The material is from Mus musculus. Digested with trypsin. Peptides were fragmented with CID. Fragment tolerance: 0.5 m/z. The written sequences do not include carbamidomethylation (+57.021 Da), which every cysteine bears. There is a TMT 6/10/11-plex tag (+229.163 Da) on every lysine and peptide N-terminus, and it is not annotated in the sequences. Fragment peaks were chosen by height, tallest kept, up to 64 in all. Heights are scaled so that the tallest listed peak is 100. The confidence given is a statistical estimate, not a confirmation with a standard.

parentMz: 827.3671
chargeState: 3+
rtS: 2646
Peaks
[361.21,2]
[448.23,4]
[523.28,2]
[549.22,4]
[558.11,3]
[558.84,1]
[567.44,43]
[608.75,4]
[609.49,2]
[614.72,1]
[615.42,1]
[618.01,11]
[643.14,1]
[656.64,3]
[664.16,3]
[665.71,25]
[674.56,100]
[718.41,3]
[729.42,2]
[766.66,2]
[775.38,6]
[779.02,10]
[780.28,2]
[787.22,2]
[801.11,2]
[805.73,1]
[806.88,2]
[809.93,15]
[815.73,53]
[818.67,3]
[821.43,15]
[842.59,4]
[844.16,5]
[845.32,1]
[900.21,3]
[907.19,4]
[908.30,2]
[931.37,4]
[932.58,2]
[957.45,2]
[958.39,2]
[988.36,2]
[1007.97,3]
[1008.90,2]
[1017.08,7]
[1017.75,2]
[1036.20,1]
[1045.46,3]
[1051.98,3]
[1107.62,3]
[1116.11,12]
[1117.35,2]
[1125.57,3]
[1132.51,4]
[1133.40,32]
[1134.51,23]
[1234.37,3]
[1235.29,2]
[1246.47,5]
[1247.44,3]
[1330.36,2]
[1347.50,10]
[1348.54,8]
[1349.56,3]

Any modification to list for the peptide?
No reportable modification.

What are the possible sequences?
LEEQDSGGSNTPEQDDTSEGR
Estimated probability: 0.99
Alternatives: none close

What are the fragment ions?
y3 = 361.21, y4 = 448.23, y5 = 549.22, y10^2 = 567.44, y11^2 = 618.01, y6 = 664.16, b11^2 or y12^2 = 674.56, y13^2 = 718.41, y15^2 = 775.38, b13^2 = 787.22, y16-18^2 = 809.93, y16^2 = 818.67, p-18^3 = 821.43, b5 = 844.16, b5 M+1 = 845.32, y8 = 907.19, y8 M+1 = 908.30, b6 = 931.37, b16-18^2 = 957.45, b17-18^2 = 1007.97, b17^2 = 1017.08, b8 = 1045.46, b19-18^2 = 1116.11, b9 = 1132.51, y10 = 1133.40, y10 M+1 = 1134.51, y11 = 1234.37, y11 M+1 = 1235.29, b10 = 1246.47, b10 M+1 = 1247.44, b11 = 1347.50

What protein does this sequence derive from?
Microtubule-associated serine/threonine-protein kinase 1 (Mast1, Q9R1L5), residues 341 to 361.

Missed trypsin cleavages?
None were missed.